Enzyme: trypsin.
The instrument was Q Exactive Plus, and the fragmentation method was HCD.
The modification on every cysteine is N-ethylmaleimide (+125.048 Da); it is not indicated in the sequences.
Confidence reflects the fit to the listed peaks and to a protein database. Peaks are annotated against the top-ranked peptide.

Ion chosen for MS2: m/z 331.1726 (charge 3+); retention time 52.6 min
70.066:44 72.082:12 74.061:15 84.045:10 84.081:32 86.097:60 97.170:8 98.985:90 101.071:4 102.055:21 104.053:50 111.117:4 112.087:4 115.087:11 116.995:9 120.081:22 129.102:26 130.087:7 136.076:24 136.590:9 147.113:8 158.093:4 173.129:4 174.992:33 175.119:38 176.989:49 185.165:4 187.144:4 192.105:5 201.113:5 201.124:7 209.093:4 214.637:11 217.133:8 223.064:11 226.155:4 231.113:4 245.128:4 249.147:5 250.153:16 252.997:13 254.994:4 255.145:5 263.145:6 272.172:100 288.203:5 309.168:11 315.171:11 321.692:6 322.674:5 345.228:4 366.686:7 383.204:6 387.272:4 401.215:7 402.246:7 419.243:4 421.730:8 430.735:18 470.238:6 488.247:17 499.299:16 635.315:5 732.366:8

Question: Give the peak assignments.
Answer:
y1 +R 175.12
y2 +P 272.17
y2^2+ 136.59
y3 +E 401.22
y3^2+ 201.11
y4 +S 488.25
y5 +F 635.32
y6 +P 732.37
y6^2+ 366.69
y7^2+ +K 430.74
y1-17 158.09
y2-17 255.15
y3-18 383.20
y3-18^2+ 192.11
y4-18 470.24
y7-18^2+ 421.73
P immonium 70.07
E-18 immonium 84.05
K-17 immonium 84.08
E immonium 102.06
M immonium 104.05
R-17 immonium 112.09
F immonium 120.08

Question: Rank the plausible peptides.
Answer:
1) MKPFSEPR | 99%

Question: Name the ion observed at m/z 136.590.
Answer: m/z 136.590 = y2^2+; the last 2 residues (PR), charge 2+.

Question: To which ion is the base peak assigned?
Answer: The ion y2 accounts for m/z 272.172: the last 2 residues (PR), charge 1+.

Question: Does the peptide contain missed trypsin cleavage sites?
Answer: None present.